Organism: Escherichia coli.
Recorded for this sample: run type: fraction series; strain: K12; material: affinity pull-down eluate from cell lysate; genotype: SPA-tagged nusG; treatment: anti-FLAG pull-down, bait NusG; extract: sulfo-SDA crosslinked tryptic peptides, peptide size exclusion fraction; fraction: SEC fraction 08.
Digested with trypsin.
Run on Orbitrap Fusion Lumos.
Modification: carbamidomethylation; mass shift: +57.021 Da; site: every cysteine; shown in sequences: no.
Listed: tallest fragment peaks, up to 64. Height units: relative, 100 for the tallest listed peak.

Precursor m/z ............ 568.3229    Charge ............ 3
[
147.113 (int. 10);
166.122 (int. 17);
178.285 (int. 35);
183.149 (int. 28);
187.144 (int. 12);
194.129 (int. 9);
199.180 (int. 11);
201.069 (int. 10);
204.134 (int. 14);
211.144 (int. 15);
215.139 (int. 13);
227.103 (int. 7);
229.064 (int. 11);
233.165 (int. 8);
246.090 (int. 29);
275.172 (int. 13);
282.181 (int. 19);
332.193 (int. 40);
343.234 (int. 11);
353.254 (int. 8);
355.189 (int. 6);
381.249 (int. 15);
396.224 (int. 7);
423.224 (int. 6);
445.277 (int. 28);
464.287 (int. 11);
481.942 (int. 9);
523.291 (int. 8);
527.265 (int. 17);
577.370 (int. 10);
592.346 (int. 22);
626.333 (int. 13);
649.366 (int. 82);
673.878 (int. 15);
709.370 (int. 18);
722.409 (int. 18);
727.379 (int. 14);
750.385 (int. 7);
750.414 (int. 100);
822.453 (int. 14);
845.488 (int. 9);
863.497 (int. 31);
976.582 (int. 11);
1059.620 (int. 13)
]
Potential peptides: {"MNPIAVTLLTGFLGAGK": "almost certain, 99%"}
PTMs: none
Elemental formula: C78H131N19O21S
Precursor mass error: -1.1 ppm
Explained intensity: 74%
Backbone bonds with an ion: 13 of 16
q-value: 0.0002
Protein match: Zinc chaperone YjiA (yjiA, P24203)
Species: Escherichia coli
Precursor neutral mass: 1701.947 Da
Order taken from the database: M1-N2, P3-A5
Annotation: 750.414 (y8); 649.366 (y7); 332.193 (y4); 863.497 (y9); 246.090 (b2); 445.277 (y5); 183.149 (int. PI-28); 592.346 (y6); 282.181 (int. PIA); 709.370 (b7-18); 527.265 (b5); 381.249 (int. PIAV); 211.144 (int. PI); 727.379 (b7); 204.134 (y2); 822.453 (b8-18); 215.139 (int. TL); 275.172 (y3); 626.333 (b6); 1059.620 (y11-18); 187.144 (int. TL-28); 976.582 (y10); 229.064 (b2-17); 147.113 (y1); 845.488 (y9-18); 396.224 (int. NPIA)